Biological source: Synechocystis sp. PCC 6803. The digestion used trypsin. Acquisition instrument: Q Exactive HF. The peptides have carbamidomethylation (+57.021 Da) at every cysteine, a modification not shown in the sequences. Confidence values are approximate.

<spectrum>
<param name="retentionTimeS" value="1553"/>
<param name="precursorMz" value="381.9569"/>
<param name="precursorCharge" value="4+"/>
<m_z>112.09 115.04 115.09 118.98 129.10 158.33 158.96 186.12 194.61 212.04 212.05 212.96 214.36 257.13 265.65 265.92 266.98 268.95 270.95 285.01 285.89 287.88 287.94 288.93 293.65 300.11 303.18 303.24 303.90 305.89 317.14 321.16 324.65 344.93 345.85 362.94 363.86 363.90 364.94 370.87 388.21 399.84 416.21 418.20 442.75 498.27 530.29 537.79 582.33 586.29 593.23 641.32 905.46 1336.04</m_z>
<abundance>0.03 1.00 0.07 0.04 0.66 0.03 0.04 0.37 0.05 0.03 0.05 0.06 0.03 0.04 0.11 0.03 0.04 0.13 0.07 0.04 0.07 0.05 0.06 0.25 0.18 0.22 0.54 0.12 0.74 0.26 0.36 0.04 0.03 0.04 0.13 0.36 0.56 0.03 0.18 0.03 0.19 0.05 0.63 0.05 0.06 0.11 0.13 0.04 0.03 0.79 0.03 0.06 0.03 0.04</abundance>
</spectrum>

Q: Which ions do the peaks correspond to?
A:
303.18  y2 +QR
418.20  y3 +D
586.29  y5 +PA
293.65  y5 2+
442.75  y8 2+ +LGK
317.14  b2 +CR
416.21  b3 +V
257.13  b4 2+ +P
641.32  b5 +Q
321.16  b5 2+
498.27  y9-NH3 2+
300.11  b2-NH3
388.21  a3
112.09  imm. R-NH3

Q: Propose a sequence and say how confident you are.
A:
  CRVPQLGKPADQR (prob. 99%)

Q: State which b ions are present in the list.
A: b2, b3, b4 and b5.